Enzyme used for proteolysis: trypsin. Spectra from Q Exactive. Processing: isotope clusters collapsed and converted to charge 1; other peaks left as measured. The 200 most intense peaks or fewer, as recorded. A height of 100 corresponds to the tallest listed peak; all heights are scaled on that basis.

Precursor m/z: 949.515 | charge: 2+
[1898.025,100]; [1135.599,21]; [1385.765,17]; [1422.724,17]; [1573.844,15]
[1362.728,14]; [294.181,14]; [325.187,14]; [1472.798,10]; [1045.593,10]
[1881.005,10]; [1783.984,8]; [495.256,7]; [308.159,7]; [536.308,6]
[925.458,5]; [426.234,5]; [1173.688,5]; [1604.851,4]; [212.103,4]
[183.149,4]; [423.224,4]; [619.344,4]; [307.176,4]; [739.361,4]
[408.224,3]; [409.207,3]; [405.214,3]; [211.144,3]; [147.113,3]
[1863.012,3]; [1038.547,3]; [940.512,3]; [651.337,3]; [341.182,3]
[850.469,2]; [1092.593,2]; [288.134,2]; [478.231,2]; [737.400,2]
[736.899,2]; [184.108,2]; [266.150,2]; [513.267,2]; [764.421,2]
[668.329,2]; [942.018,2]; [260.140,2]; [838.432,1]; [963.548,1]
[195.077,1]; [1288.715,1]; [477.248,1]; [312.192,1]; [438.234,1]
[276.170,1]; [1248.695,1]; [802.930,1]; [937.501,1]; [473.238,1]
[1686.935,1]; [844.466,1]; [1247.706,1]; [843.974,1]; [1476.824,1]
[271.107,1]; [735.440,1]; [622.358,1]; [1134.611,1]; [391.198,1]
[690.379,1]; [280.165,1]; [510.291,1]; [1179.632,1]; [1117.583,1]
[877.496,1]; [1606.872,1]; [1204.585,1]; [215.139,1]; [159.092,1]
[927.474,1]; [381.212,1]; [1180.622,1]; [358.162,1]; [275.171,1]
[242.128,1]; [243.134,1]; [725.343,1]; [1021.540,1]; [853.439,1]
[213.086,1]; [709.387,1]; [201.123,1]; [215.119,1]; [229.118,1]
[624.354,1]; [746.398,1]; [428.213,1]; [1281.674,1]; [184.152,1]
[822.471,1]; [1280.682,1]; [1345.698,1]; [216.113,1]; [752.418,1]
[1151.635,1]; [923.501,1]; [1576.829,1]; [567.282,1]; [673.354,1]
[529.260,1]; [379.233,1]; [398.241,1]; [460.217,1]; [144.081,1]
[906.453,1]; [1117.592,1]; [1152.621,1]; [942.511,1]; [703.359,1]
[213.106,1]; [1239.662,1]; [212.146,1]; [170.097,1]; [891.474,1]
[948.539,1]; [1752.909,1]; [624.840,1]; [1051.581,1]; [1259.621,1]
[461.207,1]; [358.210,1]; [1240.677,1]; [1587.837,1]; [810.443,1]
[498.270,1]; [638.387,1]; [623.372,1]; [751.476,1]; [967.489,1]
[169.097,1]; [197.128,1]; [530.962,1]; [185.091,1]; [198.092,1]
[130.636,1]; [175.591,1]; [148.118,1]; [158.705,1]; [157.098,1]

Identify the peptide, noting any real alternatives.
NPITSPDKPALLDIEFK [near certain]

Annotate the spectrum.
147.113 y1, 148.118 y1+i, 157.098 internal-SP-CO, 169.097 internal-PA, 183.149 internal-PI-CO, 184.108 a2, 184.152 internal-PI-CO+i, 185.091 internal-SP, 195.077 b2-NH3, 197.128 internal-IT-H2O, 201.123 internal-LD-CO, 211.144 internal-PI, 212.103 b2, 212.146 internal-PI+i, 213.086 internal-PD, 213.106 b2+i, 215.139 internal-IT, 229.118 internal-LD, 243.134 internal-IE, 276.170 y2-H2O, 294.181 y2, 307.176 b3-H2O, 308.159 b3-NH3, 312.192 internal-PIT, 325.187 b3, 341.182 internal-PDK, 358.162 internal-DIE, 398.241 a4, 405.214 y3-H2O, 408.224 b4-H2O, 409.207 b4-NH3, 423.224 y3, 426.234 b4, 428.213 internal-SPDK, 438.234 internal-PDKP, 495.256 b5-H2O, 510.291 internal-PALLD, 513.267 b5, 536.308 y4, 622.358 internal-PDKPAL, 623.372 internal-PALLDI, 624.354 b12^2, 651.337 y5, 673.354 b13-NH3^2, 725.343 b7, 736.899 y13^2, 737.400 y13^2+i, 764.421 y6, 802.930 b15^2, 843.974 y15^2, 853.439 b8, 877.496 y7, 940.512 precursor-H2O^2, 1021.540 b10, 1045.593 y9, 1117.592 b11-NH3, 1134.611 b11, 1173.688 y10, 1247.706 b12, 1288.715 y11, 1345.698 b13-NH3, 1362.728 b13, 1385.765 y12, 1472.798 y13, 1573.844 y14, 1587.837 b15-NH3, 1604.851 b15, 1686.935 y15, 1783.984 y16, 1898.025 precursor

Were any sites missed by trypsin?
No missed sites.

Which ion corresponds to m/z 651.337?
The identity of the m/z 651.337 peak is y5: the last 5 residues (DIEFK), charge 1+.